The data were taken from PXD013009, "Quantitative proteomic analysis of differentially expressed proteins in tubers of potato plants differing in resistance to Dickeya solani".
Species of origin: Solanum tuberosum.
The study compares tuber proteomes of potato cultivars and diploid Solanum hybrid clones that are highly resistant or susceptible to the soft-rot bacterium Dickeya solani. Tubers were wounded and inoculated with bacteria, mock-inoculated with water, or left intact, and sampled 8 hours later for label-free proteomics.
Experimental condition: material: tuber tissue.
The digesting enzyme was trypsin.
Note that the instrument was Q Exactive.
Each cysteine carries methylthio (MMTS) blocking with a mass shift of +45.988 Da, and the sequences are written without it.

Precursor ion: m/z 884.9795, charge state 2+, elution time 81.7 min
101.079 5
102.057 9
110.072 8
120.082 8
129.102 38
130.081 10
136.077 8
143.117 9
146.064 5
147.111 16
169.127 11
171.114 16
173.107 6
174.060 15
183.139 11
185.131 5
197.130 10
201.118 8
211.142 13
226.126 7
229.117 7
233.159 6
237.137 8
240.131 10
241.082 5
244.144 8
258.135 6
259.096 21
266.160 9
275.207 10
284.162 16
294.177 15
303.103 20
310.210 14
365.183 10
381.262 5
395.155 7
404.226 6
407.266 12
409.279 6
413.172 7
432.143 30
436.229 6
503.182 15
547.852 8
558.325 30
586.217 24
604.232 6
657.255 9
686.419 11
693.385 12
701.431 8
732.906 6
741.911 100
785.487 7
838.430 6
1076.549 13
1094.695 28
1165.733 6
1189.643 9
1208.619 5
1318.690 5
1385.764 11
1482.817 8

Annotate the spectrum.
147.111 y1
558.325 y5
686.419 y6
785.487 y7
1094.695 y10
547.852 y10^2
1165.733 y11
174.060 b1
303.103 b2
432.143 b3
503.182 b4
604.232 b5
129.102 y1-18
586.217 b5-18
657.255 b6-18
146.064 a1
409.279 internal PLVV
102.057 Imm-E

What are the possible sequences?
[Acetyl]-MEEATAPLVVKPSNIK
Confidence: secure
Other candidates: none close

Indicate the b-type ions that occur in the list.
b1, b2, b3, b4 and b5.

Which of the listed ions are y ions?
y1, y5, y6, y7, y10 and y11.

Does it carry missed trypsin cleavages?
Zero missed sites.